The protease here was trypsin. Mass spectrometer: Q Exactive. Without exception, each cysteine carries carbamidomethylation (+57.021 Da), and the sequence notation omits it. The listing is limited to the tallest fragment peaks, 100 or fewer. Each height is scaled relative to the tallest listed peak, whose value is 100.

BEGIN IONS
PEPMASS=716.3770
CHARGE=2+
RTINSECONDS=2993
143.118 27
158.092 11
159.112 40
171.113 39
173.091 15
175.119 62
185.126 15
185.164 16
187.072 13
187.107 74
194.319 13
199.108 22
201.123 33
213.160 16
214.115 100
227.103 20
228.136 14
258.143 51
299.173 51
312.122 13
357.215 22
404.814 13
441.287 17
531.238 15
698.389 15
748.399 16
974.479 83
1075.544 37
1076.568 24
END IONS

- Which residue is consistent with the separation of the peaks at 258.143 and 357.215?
  The interval measures 99.072 and matches valine (V), residue mass 99.068.

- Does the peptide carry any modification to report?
  Yes. To report: deamidation on Q8.

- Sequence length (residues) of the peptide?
  13 residues in total.

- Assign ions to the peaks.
  143.118,internal-VA-CO
158.092,y1-NH3
159.112,a2
171.113,internal-VA
175.119,y1
187.107,b2
199.108,internal-TP
201.123,internal-VT
227.103,internal-PE
258.143,b3
357.215,b4
748.399,y6
974.479,y8
1075.544,y9
1076.568,b11-H2O

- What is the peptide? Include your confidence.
  SVAVTPEQ[Deamidated]APLYR - fairly high

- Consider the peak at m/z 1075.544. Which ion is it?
  m/z 1075.544 is assigned as y9, that is, the last 9 residues (TPEQAPLYR), charge 1+.

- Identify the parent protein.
  Mycocerosate synthase (mas, A0ABD4Q2W2), residues 1750 to 1762.